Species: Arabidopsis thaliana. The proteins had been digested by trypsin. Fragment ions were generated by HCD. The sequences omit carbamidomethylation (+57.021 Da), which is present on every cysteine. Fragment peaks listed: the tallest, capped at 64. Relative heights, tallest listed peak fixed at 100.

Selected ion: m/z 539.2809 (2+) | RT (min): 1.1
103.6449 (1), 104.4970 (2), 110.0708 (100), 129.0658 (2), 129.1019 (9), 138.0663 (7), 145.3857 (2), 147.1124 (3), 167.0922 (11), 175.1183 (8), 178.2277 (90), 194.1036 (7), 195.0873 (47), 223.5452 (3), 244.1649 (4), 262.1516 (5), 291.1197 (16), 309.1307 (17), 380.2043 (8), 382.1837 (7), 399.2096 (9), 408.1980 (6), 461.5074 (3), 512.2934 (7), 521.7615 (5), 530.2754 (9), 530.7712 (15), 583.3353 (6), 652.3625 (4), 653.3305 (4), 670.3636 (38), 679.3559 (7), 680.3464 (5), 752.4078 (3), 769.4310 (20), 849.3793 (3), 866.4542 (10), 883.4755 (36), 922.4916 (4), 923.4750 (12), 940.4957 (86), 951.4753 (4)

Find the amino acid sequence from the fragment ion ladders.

Charge 2+ and m/z 539.2809 put the neutral mass of the precursor at 1076.547 Da.

The y ions, taken from the C-terminus, build up from water plus a proton (19.018):
y1 175.1183: +156.1005 = R
y2 262.1516: +87.0333 = S
y3 399.2096: +137.0580 = H
y4 512.2934: +113.0838 = L/I
y5 583.3353: +71.0419 = A
y6 670.3636: +87.0283 = S
y7 769.4310: +99.0674 = V
y8 883.4755: +114.0445 = N
y9 940.4957: +57.0202 = G
Gap from the last y ion to MH+: 137.06 = H

The b series goes from the N-terminus, and its starting value is a proton (1.007):
b2 195.0873: +194.0800 = maybe G + H; order not shown
b3 309.1307: +114.0434 = N
b4 408.1980: +99.0673 = V
b? 679.3559: +271.1579 = an unassigned stretch
Last b ion to whole peptide (MH+, less water): 380.19 = an unassigned stretch

The sequence assigned to this spectrum is HGNVSALHSR, and its computed mass is 1076.548 Da. Caveat: nothing in these steps tells L from I.

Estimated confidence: 0.99
Interpreted peaks: [(110.0708, "imm. H"), (167.0922, "a(2)"), (175.1183, "y(1)"), (195.0873, "b(2)"), (262.1516, "y(2)"), (291.1197, "b(3)-H2O"), (309.1307, "b(3)"), (380.2043, "a(4)"), (382.1837, "y(3)-NH3"), (399.2096, "y(3)"), (408.1980, "b(4)"), (512.2934, "y(4)"), (530.2754, "prec-H2O 2+"), (530.7712, "prec-NH3 2+"), (583.3353, "y(5)"), (653.3305, "y(6)-NH3"), (670.3636, "y(6)"), (679.3559, "b(7)"), (752.4078, "y(7)-NH3"), (769.4310, "y(7)"), (866.4542, "y(8)-NH3"), (883.4755, "y(8)"), (922.4916, "y(9)-H2O"), (923.4750, "y(9)-NH3"), (940.4957, "y(9)")]